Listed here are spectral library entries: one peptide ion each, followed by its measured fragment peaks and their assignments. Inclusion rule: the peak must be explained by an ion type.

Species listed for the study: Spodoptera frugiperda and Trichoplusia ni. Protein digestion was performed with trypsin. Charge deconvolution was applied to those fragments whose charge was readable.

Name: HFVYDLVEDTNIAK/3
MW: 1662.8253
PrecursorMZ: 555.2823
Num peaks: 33
120.081 1 imm. F
129.102 2 y1-H2O
136.076 4 imm. Y
147.113 4 y1
200.139 4 y2-H2O
201.124 9 y2-NH3
216.098 5 TN internal
218.150 11 y2
228.134 3 NI internal
257.140 6 a2
279.098 1 YD internal
285.134 25 b2
313.115 1 DTN-H2O internal
331.126 5 DTN internal
331.234 5 y3
366.193 7 b3-H2O
384.203 15 b3
444.209 3 DTNI internal
445.279 5 y4
460.169 9 EDTN internal
525.234 2 FVYD internal
546.325 13 y5
644.283 9 b5-H2O
661.353 28 y6
662.291 88 b5
747.386 22 a6
757.366 5 b6-H2O
772.382 20 y7-H2O
775.378 90 b6
790.395 100 y7
846.448 1 a7
874.445 8 b7
889.465 20 y8
Match confidence: very strong, 99%